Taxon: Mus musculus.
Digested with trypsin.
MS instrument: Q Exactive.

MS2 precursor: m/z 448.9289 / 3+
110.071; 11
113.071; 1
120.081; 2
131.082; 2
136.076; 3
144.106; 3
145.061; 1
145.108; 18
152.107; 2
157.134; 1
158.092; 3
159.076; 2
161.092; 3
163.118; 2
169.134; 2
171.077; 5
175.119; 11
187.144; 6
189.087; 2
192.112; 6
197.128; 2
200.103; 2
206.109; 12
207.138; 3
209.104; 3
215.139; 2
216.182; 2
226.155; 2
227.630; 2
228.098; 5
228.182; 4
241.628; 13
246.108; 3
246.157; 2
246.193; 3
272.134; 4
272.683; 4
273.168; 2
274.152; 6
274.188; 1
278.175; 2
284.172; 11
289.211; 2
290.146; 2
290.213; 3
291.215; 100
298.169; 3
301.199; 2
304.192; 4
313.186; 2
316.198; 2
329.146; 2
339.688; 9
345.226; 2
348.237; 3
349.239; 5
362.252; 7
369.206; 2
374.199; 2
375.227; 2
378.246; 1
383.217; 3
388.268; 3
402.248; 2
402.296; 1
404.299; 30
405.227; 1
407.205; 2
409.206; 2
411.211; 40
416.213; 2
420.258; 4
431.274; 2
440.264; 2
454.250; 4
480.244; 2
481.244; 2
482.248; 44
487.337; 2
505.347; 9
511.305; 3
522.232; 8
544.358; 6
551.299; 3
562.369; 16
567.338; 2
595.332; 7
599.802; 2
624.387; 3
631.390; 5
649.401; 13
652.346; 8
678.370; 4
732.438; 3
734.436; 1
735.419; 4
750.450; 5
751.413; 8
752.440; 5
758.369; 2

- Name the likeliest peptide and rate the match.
  [iTRAQ4plex]-EHALTSGTIK[iTRAQ4plex] (confidence 0.99)

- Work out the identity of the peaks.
  291.215 (y1); 404.299 (y2); 505.347 (y3); 562.369 (y4); 649.401 (y5); 750.450 (y6); 274.152 (b1); 411.211 (b2); 206.109 (b2²⁺); 482.248 (b3); 241.628 (b3²⁺); 595.332 (b4); 298.169 (b4²⁺); 274.188 (y1-NH3); 487.337 (y3-H2O); 544.358 (y4-H2O); 272.683 (y4-H2O²⁺); 631.390 (y5-H2O); 316.198 (y5-H2O²⁺); 732.438 (y6-H2O); 678.370 (b5-H2O); 339.688 (b5-H2O²⁺); 246.157 (a1); 383.217 (a2); 454.250 (a3); 567.338 (a4); 131.082 (int. GT-CO); 145.061 (int. SG); 159.076 (int. GT); 161.092 (int. TS-CO); 171.077 (int. TS-H2O); 187.144 (int. LT-CO); 189.087 (int. TS); 197.128 (int. LT-H2O); 209.104 (int. HA); 215.139 (int. LT); 228.098 (int. TSG-H2O); 246.108 (int. TSG); 110.071 (H immonium); 145.108 (intact tag)

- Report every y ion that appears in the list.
  y1, y2, y3, y4, y5 and y6.

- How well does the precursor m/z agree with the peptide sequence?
  The error is -0.3 ppm relative to the theoretical m/z of 448.9290.

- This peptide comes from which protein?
  Elongin-C (Eloc, P83940), residues 34 to 43.